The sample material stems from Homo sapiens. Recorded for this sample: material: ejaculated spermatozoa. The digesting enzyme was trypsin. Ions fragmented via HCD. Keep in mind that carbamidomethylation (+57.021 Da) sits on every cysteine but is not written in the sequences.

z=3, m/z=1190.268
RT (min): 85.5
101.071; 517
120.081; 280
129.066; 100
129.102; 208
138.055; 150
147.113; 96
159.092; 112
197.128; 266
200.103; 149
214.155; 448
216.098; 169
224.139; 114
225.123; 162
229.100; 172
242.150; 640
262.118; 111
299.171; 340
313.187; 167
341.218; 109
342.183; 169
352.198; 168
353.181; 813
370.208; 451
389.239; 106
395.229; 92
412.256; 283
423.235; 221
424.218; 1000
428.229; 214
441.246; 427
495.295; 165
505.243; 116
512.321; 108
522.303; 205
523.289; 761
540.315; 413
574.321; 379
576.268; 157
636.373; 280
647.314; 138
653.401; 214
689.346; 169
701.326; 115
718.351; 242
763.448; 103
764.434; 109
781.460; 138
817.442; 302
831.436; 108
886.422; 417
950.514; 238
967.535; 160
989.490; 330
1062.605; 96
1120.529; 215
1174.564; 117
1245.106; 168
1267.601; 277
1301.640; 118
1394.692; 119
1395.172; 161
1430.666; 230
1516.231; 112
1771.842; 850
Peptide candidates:
1) QLQAVLQWIAASQFNVPMLYFMGDKDGQLEK (prob. 0.99)
Cleavages seen: 18 of 30
Precursor neutral mass: 3567.782 Da
Residues whose order the peaks leave open: Q1-L2, A10-V16, P17-L19, G23-D24, G27-Q28, L29-E30
Fragment assignments: 101.07 is a1; 120.08 is Imm-F; 129.10 is y1-H2O; 147.11 is y1; 159.09 is Imm-W; 197.13 is VP internal; 200.10 is QA internal; 214.16 is a2; 216.10 is SQ internal; 224.14 is b2-H2O; 225.12 is b2-NH3; 229.10 is PM internal; 242.15 is b2; 262.12 is FN internal; 299.17 is QAV internal; 313.19 is LQA internal; 341.22 is VLQ internal; 342.18 is PML internal; 352.20 is b3-H2O; 353.18 is b3-NH3; 370.21 is b3; 389.24 is y3; 412.26 is LQAV internal; 423.24 is b4-H2O; 424.22 is b4-NH3; 428.23 is LQW internal; 441.25 is b4; 512.32 is a5; 522.30 is b5-H2O; 523.29 is b5-NH3; 540.32 is b5; 574.32 is y5; 636.37 is b6-NH3; 653.40 is b6; 689.35 is y6; 763.45 is b7-H2O; 764.43 is b7-NH3; 781.46 is b7; 817.44 is y7; 886.42 is y15++; 950.51 is b8-NH3; 967.54 is b8; 989.49 is y9; 1062.61 is b9-H2O; 1120.53 is y10; 1245.11 is y22++; 1267.60 is y11; 1301.64 is y23++; 1430.67 is y12; 1771.84 is y15